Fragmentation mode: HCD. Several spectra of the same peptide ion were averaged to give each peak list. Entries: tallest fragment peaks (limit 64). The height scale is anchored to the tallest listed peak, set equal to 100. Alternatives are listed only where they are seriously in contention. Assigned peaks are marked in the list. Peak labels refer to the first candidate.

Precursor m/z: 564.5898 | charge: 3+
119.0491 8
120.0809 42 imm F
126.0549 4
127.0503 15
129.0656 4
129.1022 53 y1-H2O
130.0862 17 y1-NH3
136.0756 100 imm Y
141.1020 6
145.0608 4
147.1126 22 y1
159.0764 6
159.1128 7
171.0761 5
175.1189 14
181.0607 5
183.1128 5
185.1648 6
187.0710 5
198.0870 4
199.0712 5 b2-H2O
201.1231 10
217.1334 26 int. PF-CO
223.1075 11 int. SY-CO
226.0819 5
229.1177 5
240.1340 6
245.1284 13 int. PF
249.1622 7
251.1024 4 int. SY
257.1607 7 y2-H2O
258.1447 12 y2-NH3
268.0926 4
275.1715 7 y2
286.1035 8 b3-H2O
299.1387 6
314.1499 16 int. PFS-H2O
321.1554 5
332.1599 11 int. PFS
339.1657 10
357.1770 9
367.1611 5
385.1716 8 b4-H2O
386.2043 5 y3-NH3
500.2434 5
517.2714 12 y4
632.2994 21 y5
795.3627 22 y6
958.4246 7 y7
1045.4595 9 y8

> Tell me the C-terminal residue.
That is lysine (K).

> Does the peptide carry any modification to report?
Nope.

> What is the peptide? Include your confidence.
ESSVPFSYYDNQQK
Match confidence: very strong, 99%